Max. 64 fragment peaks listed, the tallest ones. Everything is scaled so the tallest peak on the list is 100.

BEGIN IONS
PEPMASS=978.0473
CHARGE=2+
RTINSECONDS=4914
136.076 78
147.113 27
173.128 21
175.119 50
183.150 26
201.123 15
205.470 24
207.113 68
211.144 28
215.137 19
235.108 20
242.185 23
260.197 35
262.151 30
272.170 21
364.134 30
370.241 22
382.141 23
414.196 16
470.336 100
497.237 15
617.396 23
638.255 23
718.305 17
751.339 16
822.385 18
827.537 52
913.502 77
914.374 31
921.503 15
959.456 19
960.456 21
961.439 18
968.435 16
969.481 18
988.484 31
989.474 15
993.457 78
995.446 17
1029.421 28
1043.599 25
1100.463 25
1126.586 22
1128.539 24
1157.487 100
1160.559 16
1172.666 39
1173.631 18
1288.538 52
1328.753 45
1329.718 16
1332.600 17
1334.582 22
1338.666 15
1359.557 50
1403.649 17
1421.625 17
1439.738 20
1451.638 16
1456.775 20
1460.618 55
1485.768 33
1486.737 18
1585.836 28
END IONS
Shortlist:
- LKQEQGVESEPLFPILK - 99%
PTMs: none; Chemical formula: C90H147N21O27; Calculated monoisotopic mass: 1954.0775 Da; Intensity explained: 27%; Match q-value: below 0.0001; Protein match: Splicing factor Cactin (CACTIN, Q8WUQ7); Species: Homo sapiens; Precursor neutral mass: 1954.080 Da
Interpreted peaks: 147.11 = y1 | 242.19 = b2 | 260.20 = y2 | 370.24 = b3 | 414.20 = int EQGV | 470.34 = y4 | 617.40 = y5 | 827.54 = y7 | 921.50 = y16^2+ | 1043.60 = y9 | 1128.54 = b10 | 1172.67 = y10 | 1328.75 = y12 | 1338.67 = b12 | 1485.77 = b13 | 1585.84 = y14

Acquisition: The sample material stems from Homo sapiens. Digestion enzyme: trypsin. These are HCD spectra acquired on Q Exactive HF.